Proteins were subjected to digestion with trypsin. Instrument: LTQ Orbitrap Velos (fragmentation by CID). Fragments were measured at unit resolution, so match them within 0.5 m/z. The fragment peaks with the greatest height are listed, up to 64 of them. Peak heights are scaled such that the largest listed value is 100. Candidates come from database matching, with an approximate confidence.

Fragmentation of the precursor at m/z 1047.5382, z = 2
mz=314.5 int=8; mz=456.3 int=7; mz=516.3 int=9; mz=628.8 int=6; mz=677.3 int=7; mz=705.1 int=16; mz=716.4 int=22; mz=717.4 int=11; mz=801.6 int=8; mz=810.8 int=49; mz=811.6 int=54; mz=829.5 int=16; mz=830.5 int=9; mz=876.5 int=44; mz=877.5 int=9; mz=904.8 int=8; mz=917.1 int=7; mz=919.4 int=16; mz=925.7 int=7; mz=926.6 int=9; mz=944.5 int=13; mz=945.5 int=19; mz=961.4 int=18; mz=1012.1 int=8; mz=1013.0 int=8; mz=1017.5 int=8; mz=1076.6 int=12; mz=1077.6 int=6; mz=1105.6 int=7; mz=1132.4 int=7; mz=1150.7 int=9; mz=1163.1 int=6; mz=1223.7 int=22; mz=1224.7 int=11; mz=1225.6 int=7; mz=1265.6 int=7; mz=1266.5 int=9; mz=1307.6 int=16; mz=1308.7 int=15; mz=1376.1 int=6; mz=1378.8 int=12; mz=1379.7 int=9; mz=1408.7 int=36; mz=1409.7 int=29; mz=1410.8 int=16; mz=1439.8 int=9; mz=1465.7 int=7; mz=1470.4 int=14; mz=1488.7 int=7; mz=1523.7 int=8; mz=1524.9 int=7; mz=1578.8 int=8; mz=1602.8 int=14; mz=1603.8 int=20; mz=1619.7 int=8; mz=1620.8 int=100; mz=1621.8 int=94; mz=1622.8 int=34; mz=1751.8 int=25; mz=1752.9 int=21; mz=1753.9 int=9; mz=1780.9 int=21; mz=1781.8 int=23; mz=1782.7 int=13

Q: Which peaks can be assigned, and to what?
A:
456.3 b5-H2O
516.3 y4
705.1 y12++
716.4 y6
717.4 y6 isotope
810.8 y14++
829.5 y7
830.5 y7 isotope
876.5 y15++
917.1 y16-H2O++
944.5 y8
961.4 y17++
1012.1 y18++
1076.6 y9
1077.6 y9 isotope
1150.7 b11
1223.7 y10
1224.7 y10 isotope
1265.6 b12
1378.8 b13
1379.7 b13 isotope
1408.7 y12
1409.7 y12 isotope
1465.7 b14
1523.7 y13
1578.8 b15
1602.8 y14-H2O
1603.8 y14-NH3
1620.8 y14
1621.8 y14 isotope
1751.8 y15
1752.9 y15 isotope
1780.9 b17
1781.8 b17 isotope

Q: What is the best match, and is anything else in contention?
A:
- ATAVMPDGQFK[Label:2H(4)]DISLSDYK[Label:2H(4)] (very high)

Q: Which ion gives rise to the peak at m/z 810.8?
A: m/z 810.8 is assigned as y14++, that is, the last 14 residues (PDGQFKDISLSDYK), charge 2+.

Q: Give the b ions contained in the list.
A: b11, b12, b13, b14, b15 and b17.

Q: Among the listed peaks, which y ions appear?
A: y4, y6, y7, y8, y9, y10, y12, y13, y14, y15, y17 and y18.

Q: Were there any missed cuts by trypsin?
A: There are none.